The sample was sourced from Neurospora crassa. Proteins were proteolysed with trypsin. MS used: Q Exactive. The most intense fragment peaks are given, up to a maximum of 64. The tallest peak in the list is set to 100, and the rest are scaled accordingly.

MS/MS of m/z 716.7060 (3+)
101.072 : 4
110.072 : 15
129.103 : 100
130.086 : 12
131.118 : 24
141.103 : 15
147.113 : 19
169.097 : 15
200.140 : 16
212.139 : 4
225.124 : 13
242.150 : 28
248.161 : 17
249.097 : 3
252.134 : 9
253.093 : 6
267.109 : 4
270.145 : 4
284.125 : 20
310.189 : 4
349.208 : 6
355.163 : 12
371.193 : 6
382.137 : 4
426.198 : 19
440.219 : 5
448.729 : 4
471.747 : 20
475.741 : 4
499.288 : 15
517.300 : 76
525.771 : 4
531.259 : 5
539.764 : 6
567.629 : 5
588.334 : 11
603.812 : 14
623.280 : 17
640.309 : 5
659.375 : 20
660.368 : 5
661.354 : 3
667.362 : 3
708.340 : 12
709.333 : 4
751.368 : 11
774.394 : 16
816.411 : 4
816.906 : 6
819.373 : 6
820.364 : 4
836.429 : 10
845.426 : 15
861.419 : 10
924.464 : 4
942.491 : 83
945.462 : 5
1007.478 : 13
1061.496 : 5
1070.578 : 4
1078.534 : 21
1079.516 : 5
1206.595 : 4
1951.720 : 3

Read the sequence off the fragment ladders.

The precursor at m/z 716.7060, charge 3+, has a neutral mass of 2147.096 Da.

We read the y series from the C-terminus, starting from water plus a proton (19.018):
y1 147.113: +128.095 = K
y2 248.161: +101.048 = T
y3 349.208: +101.047 = T
y5 517.300: +168.092 = possibly A + P
y6 588.334: +71.034 = A
y7 659.375: +71.041 = A
y8 774.394: +115.019 = D
y9 845.426: +71.032 = A
y10 942.491: +97.065 = P
y11 1070.578: +128.087 = K
The whole peptide (MH+) lies 1077.53 above the last y ion, matching a stretch of undetermined residues

b fragments, read from the N-terminus, starting with one proton (1.007):
b2 242.150: +241.143 = possibly L/I + Q
b3 371.193: +129.043 = E
b5 623.280: +252.087 = possibly D + H
b6 751.368: +128.088 = K
b8 1007.478: +256.110 = possibly Q + Q
b9 1078.534: +71.056 = A

Sequence with mass gaps: <gap 241.143>E<gap 252.087>K<gap 256.110>AKPADAA<gap 168.092>TTK.

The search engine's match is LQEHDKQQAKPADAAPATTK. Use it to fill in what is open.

The gap of 241.143 is LQ, calculated 241.143.
The gap of 252.087 is HD, calculated 252.086.
The gap of 256.110 is QQ, calculated 256.117.
The gap of 168.092 is PA, calculated 168.090.
Whole peptide: calculated 2147.097 Da, measured 2147.096.

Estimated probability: 0.99
Peaks accounted for: 101.072 imm Q, 110.072 imm H, 129.103 y1-H2O, 130.086 y1-NH3, 141.103 internal-PA-CO, 147.113 y1, 169.097 internal-PA, 200.140 internal-AK, 225.124 b2-NH3, 242.150 b2, 248.161 y2, 249.097 internal-EH-H2O, 252.134 internal-PAT-H2O, 253.093 internal-HD, 267.109 internal-EH, 270.145 internal-PAT, 284.125 internal-PAD, 349.208 y3, 355.163 internal-PADA, 371.193 b3, 382.137 internal-EHD, 426.198 internal-PADAA, 440.219 b7++, 471.747 y10++, 499.288 y5-H2O, 517.300 y5, 531.259 b9-NH3++, 539.764 b9++, 588.334 y6, 603.812 b10++, 623.280 b5, 659.375 y7, 751.368 b6, 774.394 y8, 816.411 b15++, 816.906 b15++ iso1, 845.426 y9, 861.419 b7-H2O, 924.464 y10-H2O, 942.491 y10, 945.462 y18-NH3++, 1007.478 b8, 1061.496 b9-NH3, 1070.578 y11, 1078.534 b9